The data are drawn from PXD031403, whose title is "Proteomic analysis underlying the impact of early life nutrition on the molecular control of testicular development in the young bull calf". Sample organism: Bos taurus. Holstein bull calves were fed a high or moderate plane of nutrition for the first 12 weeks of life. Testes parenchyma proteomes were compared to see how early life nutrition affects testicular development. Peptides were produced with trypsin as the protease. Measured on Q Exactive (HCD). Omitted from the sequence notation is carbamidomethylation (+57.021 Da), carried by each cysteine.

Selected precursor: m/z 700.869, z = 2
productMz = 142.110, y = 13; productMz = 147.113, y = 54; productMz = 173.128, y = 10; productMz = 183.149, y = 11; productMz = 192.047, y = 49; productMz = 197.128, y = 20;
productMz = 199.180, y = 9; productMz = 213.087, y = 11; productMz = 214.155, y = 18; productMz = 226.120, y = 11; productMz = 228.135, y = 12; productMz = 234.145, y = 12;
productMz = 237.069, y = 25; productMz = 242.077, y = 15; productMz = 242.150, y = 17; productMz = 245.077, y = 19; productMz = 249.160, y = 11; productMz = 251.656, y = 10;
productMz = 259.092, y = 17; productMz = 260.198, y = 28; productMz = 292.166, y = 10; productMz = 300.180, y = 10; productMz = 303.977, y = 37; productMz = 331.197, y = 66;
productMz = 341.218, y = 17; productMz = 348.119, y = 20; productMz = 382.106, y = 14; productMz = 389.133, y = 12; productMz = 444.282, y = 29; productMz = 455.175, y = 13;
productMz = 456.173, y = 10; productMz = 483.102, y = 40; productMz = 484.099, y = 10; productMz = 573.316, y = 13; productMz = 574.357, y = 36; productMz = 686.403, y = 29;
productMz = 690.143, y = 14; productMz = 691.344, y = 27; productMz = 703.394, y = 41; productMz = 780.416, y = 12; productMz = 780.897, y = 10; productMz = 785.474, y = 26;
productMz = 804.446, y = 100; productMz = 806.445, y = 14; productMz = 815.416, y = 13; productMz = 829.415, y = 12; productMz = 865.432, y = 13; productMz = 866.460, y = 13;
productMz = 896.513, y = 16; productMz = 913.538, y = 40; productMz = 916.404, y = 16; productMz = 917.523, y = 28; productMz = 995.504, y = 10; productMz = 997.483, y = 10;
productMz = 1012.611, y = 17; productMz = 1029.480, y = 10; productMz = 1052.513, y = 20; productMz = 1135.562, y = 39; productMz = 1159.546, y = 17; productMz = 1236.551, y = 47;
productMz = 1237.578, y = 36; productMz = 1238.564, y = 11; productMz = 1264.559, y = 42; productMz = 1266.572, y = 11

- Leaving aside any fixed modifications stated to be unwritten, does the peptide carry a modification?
  Negative.

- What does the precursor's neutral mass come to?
  1399.723 Da = 2 × (m/z − 1.00728).

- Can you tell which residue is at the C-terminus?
  Lysine, symbol K.

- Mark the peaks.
  147.113 [y_1 +K] | 234.145 [y_2 +S] | 331.197 [y_3 +P] | 444.282 [y_4 +L] | 573.316 [y_5 +E] | 686.403 [y_6 +L] | 785.474 [y_7 +V] | 913.538 [y_8 +Q] | 1012.611 [y_9 +V] | 389.133 [b_4] | 896.513 [y_8-NH3] | 242.077 [b_3-H2O] | 1052.513 [b_10-H2O] | 1237.578 [b_12-NH3] | 341.218 [int(QVL)]

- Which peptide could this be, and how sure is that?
  GSDEVQVLELPSK - near certain, 99%

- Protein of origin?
  G protein subunit beta 1 like (GNB1L, A0AAA9TK64), residues 392 to 404.

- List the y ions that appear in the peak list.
  y1, y2, y3, y4, y5, y6, y7, y8 and y9.

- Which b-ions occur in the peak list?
  b4.